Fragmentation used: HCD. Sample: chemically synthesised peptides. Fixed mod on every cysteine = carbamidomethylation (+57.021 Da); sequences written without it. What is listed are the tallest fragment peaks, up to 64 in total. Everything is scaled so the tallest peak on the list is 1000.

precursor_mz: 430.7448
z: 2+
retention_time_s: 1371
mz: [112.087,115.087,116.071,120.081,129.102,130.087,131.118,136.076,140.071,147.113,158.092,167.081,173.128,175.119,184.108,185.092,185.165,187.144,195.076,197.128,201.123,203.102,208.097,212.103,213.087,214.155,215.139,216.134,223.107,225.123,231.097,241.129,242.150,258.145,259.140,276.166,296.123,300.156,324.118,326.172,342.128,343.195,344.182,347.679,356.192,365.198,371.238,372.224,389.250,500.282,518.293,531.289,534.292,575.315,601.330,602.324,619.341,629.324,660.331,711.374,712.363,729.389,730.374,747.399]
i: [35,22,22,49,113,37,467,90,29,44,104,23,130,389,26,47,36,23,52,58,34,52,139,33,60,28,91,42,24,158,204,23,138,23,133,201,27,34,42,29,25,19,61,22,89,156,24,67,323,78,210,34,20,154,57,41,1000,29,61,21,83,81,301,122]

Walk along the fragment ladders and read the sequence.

With a charge of 2+, the precursor at m/z 430.7448 amounts to 859.475 Da as a neutral molecule.

y ions, from the C-terminus, starting at water plus a proton (19.018):
y1 175.119: +156.101 = R
y2 276.166: +101.047 = T
y3 389.250: +113.084 = L/I
y4 518.293: +129.043 = E
y5 619.341: +101.048 = T
y6 747.399: +128.058 = Q
End of the y ladder to MH+: 113.08 = L/I

Reading from the N-terminal end, the b series starts at a proton (1.007):
b2 242.150: +241.143 = tentatively L/I + Q, order unknown
b3 343.195: +101.045 = T

The peptide that matches is LQTELTR, with a calculated mass of 859.476 Da. These steps cannot tell L from I.

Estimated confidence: 0.99
Explained peaks: y5 at 619.341, y1 at 175.119, y3 at 389.250, y6-NH3 at 730.374, y4 at 518.293, int TE at 231.097, y2 at 276.166, b2-NH3 at 225.123, y6-H2O²⁺ at 365.198, b2 at 242.150, y2-NH3 at 259.140, y6 at 747.399, y1-NH3 at 158.092, int LT at 215.139, y6-H2O at 729.389, y4-H2O at 500.282, y3-NH3 at 372.224, int TEL at 344.182, int TE-H2O at 213.087, int LT-H2O at 197.128, y5-H2O at 601.330, int TE-CO at 203.102, immonium R-NH3 at 112.087, b3-NH3 at 326.172, a2 at 214.155, y3-H2O at 371.238, int LT-CO at 187.144, b3 at 343.195